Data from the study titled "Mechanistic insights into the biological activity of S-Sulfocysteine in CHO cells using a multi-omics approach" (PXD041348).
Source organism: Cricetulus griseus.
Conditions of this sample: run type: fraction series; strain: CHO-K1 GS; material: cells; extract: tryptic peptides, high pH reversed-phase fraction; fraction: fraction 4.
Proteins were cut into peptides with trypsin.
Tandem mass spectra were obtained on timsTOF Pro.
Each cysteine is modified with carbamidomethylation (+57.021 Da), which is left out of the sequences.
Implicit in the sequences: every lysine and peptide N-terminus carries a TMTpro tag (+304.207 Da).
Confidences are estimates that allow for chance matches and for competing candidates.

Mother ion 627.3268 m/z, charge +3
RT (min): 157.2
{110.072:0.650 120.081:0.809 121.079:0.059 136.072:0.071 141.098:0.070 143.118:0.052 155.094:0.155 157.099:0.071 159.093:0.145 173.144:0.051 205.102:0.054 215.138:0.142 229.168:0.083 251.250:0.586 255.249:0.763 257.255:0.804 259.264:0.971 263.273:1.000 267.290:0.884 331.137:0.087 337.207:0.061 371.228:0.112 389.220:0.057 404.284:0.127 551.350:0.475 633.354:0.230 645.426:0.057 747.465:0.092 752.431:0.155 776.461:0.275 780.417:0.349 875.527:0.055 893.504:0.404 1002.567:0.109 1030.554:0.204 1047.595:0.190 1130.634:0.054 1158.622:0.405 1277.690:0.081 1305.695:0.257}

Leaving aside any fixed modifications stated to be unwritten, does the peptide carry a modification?
None.

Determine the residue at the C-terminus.
Valine (V).

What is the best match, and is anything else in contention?
AQEFIHQFLCSPV
Probability correct: 99%

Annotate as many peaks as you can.
y2 = 215.138; b3 = 633.354; b4 = 780.417; b5 = 893.504; b6 = 1030.554; b7 = 1158.622; b8 = 1305.695; a6 = 1002.567; a7 = 1130.634; a8 = 1277.690; int. QFL = 389.220; immonium H = 110.072; immonium F = 120.081